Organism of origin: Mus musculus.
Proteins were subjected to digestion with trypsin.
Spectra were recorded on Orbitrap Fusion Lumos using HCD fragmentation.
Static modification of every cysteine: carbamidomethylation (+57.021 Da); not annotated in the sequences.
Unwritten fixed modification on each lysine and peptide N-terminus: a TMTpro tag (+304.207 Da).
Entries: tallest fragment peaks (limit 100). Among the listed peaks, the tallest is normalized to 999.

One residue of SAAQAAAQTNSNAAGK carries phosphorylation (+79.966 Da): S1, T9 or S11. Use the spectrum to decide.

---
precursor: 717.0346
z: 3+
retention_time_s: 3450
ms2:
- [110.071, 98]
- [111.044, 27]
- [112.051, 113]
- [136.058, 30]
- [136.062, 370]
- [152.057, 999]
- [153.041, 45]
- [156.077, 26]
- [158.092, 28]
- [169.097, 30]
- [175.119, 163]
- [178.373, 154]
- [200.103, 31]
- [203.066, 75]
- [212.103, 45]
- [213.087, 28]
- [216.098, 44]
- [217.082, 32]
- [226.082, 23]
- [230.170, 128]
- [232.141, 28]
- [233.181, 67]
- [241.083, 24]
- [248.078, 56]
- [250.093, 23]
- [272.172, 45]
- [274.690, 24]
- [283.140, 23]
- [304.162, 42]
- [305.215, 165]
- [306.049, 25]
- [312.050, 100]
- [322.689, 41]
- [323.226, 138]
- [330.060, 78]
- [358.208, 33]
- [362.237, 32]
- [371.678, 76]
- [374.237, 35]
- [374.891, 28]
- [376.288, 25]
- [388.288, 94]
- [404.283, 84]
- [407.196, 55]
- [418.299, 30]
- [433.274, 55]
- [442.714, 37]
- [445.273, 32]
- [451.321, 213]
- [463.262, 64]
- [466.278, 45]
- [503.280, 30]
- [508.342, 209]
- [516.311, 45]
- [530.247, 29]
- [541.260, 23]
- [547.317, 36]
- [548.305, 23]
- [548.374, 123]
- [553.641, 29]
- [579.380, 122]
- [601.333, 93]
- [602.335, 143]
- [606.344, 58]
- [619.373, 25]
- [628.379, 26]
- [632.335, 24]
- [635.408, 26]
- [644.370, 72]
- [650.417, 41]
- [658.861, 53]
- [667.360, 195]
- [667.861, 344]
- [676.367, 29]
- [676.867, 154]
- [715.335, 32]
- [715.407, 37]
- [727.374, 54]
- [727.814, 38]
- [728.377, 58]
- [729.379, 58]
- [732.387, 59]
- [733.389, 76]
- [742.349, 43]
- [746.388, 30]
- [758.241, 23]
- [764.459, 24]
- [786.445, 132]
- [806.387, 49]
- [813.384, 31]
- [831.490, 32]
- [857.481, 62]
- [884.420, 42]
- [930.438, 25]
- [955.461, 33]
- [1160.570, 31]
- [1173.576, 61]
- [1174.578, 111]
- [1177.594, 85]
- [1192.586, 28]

S1 bears the modification, and the peptide is S[Phospho]AAQAAAQTNSNAAGK. The site that agrees with b4+ at 742.349, b6+ at 884.420 and b7+ at 955.461 is S1 and not T9. Compatible with b4+ at 742.349, b6+ at 884.420 and b7+ at 955.461: S1. Not compatible: S11.

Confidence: 99%
Fragment ions:
cleaved tag 305.215
b2-H3PO4+ 445.273
y1+ 451.321
y2+ 508.342
b3-H3PO4+ 516.311
y3+ 579.380
b4-H3PO4+ 644.370
y4+ 650.417
b5-H3PO4+ 715.407
b4+ 742.349
y5+ 764.459
b6-H3PO4+ 786.445
b5+ 813.384
b7-H3PO4+ 857.481
b6+ 884.420
b7+ 955.461